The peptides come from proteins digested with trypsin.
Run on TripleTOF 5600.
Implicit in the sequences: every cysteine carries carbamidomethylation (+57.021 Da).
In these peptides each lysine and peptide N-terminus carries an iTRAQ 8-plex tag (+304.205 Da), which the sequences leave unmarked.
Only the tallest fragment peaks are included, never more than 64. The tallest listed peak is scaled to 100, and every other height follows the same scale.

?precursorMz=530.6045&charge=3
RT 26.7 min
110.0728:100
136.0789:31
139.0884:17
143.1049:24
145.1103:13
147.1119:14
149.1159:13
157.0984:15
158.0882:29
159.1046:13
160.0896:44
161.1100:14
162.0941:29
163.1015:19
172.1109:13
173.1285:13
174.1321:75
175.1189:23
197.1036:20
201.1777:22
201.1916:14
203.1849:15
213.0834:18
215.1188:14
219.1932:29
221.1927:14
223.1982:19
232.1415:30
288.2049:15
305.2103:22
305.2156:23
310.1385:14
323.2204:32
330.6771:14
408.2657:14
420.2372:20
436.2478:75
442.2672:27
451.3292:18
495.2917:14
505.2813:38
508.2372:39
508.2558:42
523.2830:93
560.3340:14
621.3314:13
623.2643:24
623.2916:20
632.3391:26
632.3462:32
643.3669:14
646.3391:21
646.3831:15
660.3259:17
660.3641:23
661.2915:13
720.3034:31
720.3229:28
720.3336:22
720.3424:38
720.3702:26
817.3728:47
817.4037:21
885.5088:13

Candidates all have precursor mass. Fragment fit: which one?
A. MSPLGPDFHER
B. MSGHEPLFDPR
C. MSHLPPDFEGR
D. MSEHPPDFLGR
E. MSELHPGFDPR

C: MSHLPPDFEGR. Matched b and y ions per candidate: 3 for A, 3 for B, 8 for C, 5 for D and 3 for E.

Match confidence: 99%
Annotated peaks: y(1) 175.12, y(2) 232.14, y(4) 508.26, y(6) 720.33, y(7) 817.37, b(1) 436.25, b(2) 523.28, b(3)²⁺ 330.68, b(2)-H2O 505.28, a(1) 408.27, a(2) 495.29, a(3) 632.35, internal-PPD 310.14, imm(H) 110.07, cleaved tag 305.22